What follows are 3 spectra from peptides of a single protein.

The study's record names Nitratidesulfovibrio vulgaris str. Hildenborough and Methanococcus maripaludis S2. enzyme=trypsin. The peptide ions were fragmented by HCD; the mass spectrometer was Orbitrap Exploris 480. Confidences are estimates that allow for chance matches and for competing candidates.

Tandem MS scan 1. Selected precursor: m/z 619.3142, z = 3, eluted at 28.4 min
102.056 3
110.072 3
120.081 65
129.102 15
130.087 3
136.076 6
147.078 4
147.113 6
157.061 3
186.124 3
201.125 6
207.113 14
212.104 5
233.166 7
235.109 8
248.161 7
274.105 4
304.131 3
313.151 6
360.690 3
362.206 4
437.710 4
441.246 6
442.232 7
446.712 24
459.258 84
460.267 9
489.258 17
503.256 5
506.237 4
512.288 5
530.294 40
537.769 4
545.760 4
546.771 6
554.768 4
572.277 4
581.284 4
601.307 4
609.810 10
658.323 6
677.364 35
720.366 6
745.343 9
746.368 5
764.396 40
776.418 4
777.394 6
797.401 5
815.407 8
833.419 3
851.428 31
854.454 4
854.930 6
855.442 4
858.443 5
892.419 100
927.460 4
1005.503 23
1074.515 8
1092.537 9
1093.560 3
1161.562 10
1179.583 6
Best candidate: FSDRITGDLSSFAPNTK
Certainty: 99%
Lower-ranked matches: -
Identified fragments: imm F = 120.08 | y1-H2O = 129.10 | y1-NH3 = 130.09 | y1 = 147.11 | internal-LS = 201.13 | a2 = 207.11 | internal-PN = 212.10 | b2 = 235.11 | y2 = 248.16 | internal-TGD = 274.11 | internal-PNT = 313.15 | b6++ = 360.69 | y3 = 362.21 | b8-H2O++ = 437.71 | y4-H2O = 441.25 | y4-NH3 = 442.23 | b8++ = 446.71 | y4 = 459.26 | b9++ = 503.26 | b4 = 506.24 | y5-H2O = 512.29 | y5 = 530.29 | b10-H2O++ = 537.77 | b10++ = 546.77 | b11-H2O++ = 581.28 | b5-H2O = 601.31 | y6 = 677.36 | b6 = 720.37 | y7 = 764.40 | b7 = 777.39 | y8-H2O = 833.42 | y8 = 851.43 | y16++ = 854.93 | b8 = 892.42 | b9 = 1005.50 | b10 = 1092.54 | b11-H2O = 1161.56

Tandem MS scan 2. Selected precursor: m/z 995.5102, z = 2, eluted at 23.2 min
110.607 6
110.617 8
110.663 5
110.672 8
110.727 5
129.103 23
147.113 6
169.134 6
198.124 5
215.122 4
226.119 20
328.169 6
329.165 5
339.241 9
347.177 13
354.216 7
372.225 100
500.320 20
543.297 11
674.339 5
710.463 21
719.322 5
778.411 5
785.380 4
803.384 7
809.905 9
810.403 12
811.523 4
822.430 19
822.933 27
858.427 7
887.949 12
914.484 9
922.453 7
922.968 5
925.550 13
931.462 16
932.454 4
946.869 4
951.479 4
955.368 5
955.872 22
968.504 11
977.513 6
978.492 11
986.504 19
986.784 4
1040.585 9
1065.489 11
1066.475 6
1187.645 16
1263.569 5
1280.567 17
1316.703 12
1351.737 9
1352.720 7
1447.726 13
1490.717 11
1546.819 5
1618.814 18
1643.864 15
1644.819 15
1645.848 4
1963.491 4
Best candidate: KSMPVMEFDNTPIKPQK
Certainty: 99%
Lower-ranked matches: -
Identified fragments: y1-H2O = 129.10 | y1 = 147.11 | b2-H2O = 198.12 | internal-PQ = 226.12 | internal-MPV = 328.17 | b3-H2O = 329.17 | internal-PIK = 339.24 | b3 = 347.18 | y3-H2O = 354.22 | y3 = 372.23 | y4 = 500.32 | b5 = 543.30 | b6 = 674.34 | y6 = 710.46 | b7-H2O = 785.38 | b7 = 803.38 | b14++ = 809.91 | b14++ 13C = 810.40 | y14++ = 822.43 | y14++ 13C = 822.93 | b15++ = 858.43 | y15++ = 887.95 | b16++ = 922.45 | y16-NH3++ = 922.97 | y8 = 925.55 | y16++ = 931.46 | b8-H2O = 932.45 | p-H2O++ = 986.50 | y9 = 1040.59 | b9 = 1065.49 | y10 = 1187.65 | b11 = 1280.57 | y11 = 1316.70 | y12 = 1447.73 | b13 = 1490.72 | y13 = 1546.82 | b14 = 1618.81 | y14 = 1643.86

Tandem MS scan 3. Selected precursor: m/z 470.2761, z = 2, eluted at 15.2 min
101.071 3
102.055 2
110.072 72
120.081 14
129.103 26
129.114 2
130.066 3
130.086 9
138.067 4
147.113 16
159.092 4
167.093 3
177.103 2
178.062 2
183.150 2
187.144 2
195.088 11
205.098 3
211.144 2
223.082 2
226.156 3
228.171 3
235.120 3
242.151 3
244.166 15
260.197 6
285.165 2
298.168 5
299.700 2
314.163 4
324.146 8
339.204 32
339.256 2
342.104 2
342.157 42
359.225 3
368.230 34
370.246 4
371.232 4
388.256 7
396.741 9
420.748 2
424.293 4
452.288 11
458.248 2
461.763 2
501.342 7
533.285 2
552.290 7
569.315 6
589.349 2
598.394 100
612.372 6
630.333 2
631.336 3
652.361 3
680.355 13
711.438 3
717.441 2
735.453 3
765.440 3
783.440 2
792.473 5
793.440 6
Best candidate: FGHPLQIK
Certainty: 99%
Lower-ranked matches: -
Identified fragments: imm Q = 101.07 | imm H = 110.07 | imm F = 120.08 | y1-H2O = 129.10 | y1-NH3 = 130.09 | y1 = 147.11 | internal-GH-CO = 167.09 | a2 = 177.10 | internal-PL-CO = 183.15 | internal-GH = 195.09 | b2 = 205.10 | internal-PL = 211.14 | internal-HP = 235.12 | internal-LQ = 242.15 | y2 = 260.20 | y5++ = 299.70 | a3 = 314.16 | b3-H2O = 324.15 | internal-PLQ = 339.20 | b3 = 342.16 | y6++ = 368.23 | y3-H2O = 370.25 | y3-NH3 = 371.23 | y3 = 388.26 | y7++ = 396.74 | internal-PLQI = 452.29 | p-NH3++ = 461.76 | y4 = 501.34 | b5 = 552.29 | y5 = 598.39 | a6 = 652.36 | b6 = 680.36 | y6 = 735.45 | a7 = 765.44 | y7 = 792.47 | b7 = 793.44

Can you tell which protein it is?
Acetolactate synthase (ilvB, Q6LZH8, Methanococcus maripaludis).

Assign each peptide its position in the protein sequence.
FGHPLQIK (187-194), FSDRITGDLSSFAPNTK (280-296), KSMPVMEFDNTPIKPQK (353-369).

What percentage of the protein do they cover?
Coverage: 42 of 587 residues, 7%.